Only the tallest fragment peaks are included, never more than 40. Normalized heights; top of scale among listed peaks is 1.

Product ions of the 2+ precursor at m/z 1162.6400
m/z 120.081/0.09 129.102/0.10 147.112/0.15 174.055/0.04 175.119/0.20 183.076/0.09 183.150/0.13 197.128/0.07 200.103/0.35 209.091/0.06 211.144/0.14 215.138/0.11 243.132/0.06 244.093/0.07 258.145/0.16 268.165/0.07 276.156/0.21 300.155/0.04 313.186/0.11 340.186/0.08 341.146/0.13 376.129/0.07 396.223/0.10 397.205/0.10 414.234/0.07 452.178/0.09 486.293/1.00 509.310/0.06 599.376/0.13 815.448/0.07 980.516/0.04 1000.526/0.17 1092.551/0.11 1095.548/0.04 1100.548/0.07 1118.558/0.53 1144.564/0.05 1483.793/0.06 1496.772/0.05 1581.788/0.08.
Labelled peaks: 147.112 is y1; 276.156 is y2; 486.293 is y4; 599.376 is y5; 815.448 is y7; 1000.526 is y9; 1483.793 is y13; 200.103 is b2; 313.186 is b3; 414.234 is b4; 129.102 is y1-H2O; 258.145 is y2-H2O; 183.076 is b2-NH3; 396.223 is b4-H2O; 397.205 is b4-NH3; 509.310 is b5-H2O; 183.150 is int(IP-CO); 197.128 is int(IT-H2O); 211.144 is int(IP); 215.138 is int(IT); 243.132 is int(EI); 300.155 is int(EIG); 340.186 is int(PIE)
Proposed peptide: AQITLNSILQEIGQTDIPIEK (99%)
Mods: none; Theoretical neutral mass: 2323.2635 Da; Precursor mass error: +0.8 ppm; Intensity explained: 66%; Bond coverage: 10 of 20; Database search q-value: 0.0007; Stretches of unproven order: A1-Q2, L5-I8, L9-I12, G13-Q14, T15-D16, P18-I19

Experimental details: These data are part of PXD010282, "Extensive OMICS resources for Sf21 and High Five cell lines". Organisms in this study: Spodoptera frugiperda and Trichoplusia ni. Experimental condition: strain: Sf21; material: cells; extract: tryptic peptides, high pH reversed-phase prefractionated; method: MaxQuant Andromeda peak list, HCD FTMS. For digestion, trypsin was used. Fragment m/z values are singly charged equivalents where a charge could be assigned, and as recorded otherwise.